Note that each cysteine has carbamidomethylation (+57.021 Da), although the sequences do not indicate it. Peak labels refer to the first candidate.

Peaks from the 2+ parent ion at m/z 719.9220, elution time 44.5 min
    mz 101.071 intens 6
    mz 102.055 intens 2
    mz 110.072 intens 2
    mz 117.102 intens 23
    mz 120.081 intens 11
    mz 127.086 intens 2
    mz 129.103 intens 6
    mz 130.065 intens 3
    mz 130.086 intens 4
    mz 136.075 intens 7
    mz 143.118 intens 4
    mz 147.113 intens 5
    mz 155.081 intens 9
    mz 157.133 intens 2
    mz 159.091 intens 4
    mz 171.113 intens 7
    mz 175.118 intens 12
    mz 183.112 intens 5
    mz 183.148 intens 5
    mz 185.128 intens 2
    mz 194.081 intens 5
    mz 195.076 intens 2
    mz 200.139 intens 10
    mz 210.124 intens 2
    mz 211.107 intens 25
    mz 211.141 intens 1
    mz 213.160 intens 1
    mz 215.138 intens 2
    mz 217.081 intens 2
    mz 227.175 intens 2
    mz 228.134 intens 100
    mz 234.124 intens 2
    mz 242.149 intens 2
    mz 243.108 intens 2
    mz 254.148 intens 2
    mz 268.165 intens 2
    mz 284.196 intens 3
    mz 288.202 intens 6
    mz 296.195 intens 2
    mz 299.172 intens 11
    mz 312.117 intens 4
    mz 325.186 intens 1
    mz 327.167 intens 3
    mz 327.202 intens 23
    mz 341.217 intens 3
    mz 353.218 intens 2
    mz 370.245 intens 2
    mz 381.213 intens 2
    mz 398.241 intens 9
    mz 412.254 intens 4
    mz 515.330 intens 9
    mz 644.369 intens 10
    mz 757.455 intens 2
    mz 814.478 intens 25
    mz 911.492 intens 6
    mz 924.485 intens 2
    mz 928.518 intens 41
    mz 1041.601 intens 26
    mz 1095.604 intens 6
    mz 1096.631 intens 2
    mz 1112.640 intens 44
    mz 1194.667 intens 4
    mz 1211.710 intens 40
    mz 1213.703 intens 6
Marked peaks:
ion	m/z
y1 +R	175.118
y2 +L	288.202
y4 +NI	515.330
y5 +E	644.369
y6 +L	757.455
y7 +G	814.478
y8 +N	928.518
y9 +L	1041.601
y10 +A	1112.640
y11 +V	1211.710
b2 +VQ	228.134
b3 +V	327.202
b4 +A	398.241
y8-NH3	911.492
y10-NH3	1095.604
b2-H2O	210.124
b2-NH3	211.107
b4-NH3	381.213
a2	200.139
a4	370.245
int. VA-CO	143.118
int. AL-CO	157.133
int. VA	171.113
int. AL	185.128
int. IL	227.175
int. VAL	284.196
int. QVA	299.172
int. NIL	341.217
int. QVAL	412.254
immonium Q	101.071
immonium E	102.055
Call: VQVALNGLENILR (99%)
Theoretical neutral mass: 1437.8304 Da | Precursor error: -0.6 ppm | Share of listed intensity explained: 77% | Bonds covered: 10 of 12 | Residues the ladder does not order: V1-Q2, N10-I11

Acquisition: organism=Homo sapiens. Sample conditions: run type: fraction series; strain: HCCLM3; material: cells; health: hepatocellular carcinoma; method: Q Exactive, data-dependent LC-MS/MS. Method used for fragmentation: HCD.